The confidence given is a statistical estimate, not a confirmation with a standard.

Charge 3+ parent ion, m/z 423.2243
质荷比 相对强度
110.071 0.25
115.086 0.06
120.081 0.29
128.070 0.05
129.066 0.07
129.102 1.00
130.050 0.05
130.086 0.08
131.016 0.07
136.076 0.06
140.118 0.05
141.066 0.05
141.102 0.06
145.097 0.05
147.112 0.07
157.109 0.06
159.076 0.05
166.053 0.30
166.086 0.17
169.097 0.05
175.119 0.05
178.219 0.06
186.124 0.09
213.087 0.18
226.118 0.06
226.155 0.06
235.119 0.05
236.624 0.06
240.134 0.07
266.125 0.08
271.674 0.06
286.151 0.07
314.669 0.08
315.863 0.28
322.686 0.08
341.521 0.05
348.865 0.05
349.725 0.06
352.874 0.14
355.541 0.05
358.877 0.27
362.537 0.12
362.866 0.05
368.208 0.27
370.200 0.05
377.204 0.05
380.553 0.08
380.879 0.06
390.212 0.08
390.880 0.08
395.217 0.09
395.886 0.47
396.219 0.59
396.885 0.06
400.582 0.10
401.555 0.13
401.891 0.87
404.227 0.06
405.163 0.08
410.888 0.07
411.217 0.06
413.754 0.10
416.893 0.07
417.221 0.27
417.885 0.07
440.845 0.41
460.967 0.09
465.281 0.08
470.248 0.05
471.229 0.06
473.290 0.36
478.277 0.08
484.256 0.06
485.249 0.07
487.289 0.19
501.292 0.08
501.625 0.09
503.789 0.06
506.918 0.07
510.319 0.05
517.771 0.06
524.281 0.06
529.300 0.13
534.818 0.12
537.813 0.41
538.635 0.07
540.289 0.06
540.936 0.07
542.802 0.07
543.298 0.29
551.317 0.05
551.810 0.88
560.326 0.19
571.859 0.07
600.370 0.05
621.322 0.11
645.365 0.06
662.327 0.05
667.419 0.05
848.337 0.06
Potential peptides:
1. REKKRQFEM(ox), 99%
Intensity explained: 26% | Bonds covered: 6 of 8 | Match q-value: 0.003 | Precursor neutral mass: 1266.651 Da | Residues whose order the peaks leave open: R1-E2
Assigned peaks: 120.081 imm(F); 166.053 y(1); 271.674 b(4) 2+; 286.151 b(2); 349.725 b(5) 2+; 401.891 precursor-CH4SO 3+; 413.754 b(6) 2+; 417.221 precursor-H2O 3+; 487.289 b(7) 2+; 542.802 b(8)-H2O 2+; 543.298 b(8)-NH3 2+; 551.810 b(8) 2+; 662.327 y(5)-CH4SO

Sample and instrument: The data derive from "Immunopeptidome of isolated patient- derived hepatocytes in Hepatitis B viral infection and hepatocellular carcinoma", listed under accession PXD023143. The specimen is from Homo sapiens. Experimental condition: extract: HLA-I bound peptides (immunoprecipitation). Protease treatment was omitted before the peptides were measured. The fragmentation method was HCD, and the measurements were made on Orbitrap Fusion Lumos.